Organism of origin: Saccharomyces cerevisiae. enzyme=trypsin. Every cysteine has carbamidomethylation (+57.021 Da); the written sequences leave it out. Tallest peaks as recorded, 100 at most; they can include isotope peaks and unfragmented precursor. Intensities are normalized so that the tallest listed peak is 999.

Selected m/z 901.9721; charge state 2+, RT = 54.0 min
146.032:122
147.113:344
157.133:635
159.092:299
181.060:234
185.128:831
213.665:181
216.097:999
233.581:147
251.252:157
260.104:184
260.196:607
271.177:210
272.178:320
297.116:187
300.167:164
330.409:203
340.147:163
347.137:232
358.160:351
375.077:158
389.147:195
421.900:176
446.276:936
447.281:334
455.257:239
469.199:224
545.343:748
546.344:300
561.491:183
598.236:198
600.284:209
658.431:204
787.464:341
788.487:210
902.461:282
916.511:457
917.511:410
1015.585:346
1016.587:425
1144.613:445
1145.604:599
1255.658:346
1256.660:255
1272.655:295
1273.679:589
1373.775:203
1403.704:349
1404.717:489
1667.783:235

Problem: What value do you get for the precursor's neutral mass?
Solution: From (m/z − 1.00728) × 2 we get 1801.930 Da.

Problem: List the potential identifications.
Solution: LASQMQEVEEIVWLK [confident]

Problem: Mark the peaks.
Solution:
* 147.113 = y1+
* 260.196 = y2+
* 446.276 = y3+
* 545.343 = y4+
* 658.431 = y5+
* 787.464 = y6+
* 916.511 = y7+
* 1015.585 = y8+
* 1144.613 = y9+
* 1403.704 = y11+
* 185.128 = b2+
* 1255.658 = y10-NH3+
* 157.133 = a2+
* 216.097 = internal-SQ
* 260.104 = internal-QM
* 340.147 = internal-EVE-H2O
* 347.137 = internal-SQM
* 358.160 = internal-EVE
* 389.147 = internal-MQE
* 159.092 = W immonium
* 447.281 = y3+ isotope
* 546.344 = y4+ isotope
* 917.511 = y7+ isotope
* 1016.587 = y8+ isotope
* 1256.660 = y10-NH3+ isotope
* 1404.717 = y11+ isotope

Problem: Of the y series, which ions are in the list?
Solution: y1, y2, y3, y4, y5, y6, y7, y8, y9 and y11.

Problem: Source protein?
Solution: Ribosome assembly protein SQT1 (SQT1, P35184), residues 147 to 161.

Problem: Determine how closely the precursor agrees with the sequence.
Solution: theoretical_mz=901.9715; error=+0.7 ppm.